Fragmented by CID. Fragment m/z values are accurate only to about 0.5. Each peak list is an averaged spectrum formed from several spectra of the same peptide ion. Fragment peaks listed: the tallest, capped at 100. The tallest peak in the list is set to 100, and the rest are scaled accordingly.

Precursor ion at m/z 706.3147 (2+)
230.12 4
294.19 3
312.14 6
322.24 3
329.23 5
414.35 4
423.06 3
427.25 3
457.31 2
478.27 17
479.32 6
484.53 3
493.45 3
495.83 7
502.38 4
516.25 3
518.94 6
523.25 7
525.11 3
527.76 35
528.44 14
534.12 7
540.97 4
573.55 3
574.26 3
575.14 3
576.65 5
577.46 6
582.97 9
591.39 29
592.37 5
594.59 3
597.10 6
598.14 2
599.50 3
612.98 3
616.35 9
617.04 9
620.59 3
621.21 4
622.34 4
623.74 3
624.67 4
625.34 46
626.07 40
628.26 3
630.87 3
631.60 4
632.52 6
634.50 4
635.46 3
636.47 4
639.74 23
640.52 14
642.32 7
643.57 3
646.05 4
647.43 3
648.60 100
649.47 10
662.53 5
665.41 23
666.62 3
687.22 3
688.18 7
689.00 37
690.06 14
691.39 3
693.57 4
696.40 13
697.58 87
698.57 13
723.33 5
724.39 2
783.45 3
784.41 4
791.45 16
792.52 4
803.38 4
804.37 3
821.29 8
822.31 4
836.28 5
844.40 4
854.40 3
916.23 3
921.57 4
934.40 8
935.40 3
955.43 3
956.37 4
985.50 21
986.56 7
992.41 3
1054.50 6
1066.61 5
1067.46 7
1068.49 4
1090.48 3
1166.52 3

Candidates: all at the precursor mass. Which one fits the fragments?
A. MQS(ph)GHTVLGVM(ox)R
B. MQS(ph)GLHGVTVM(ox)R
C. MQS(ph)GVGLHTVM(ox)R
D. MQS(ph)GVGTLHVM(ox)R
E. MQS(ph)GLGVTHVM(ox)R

A

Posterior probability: 0.99
Marked peaks: 322.24 = y2, 478.27 = y4, 591.39 = y5, 791.45 = y7, 985.50 = y9, 621.21 = b5, 821.29 = b7, 934.40 = b8, 1090.48 = b10, 574.26 = y5-NH3, 1054.50 = y10-H3PO4, 527.76 = y10-H3PO4 2+, 329.23 = b3-H3PO4, 523.25 = b5-H3PO4, 723.33 = b7-H3PO4, 803.38 = b7-H2O, 992.41 = b10-H3PO4, 697.58 = precursor-H2O 2+, 479.32 = y4 isotope, 592.37 = y5 isotope, 724.39 = b7-H3PO4 isotope, 792.52 = y7 isotope, 822.31 = b7 isotope, 935.40 = b8 isotope, 986.56 = y9 isotope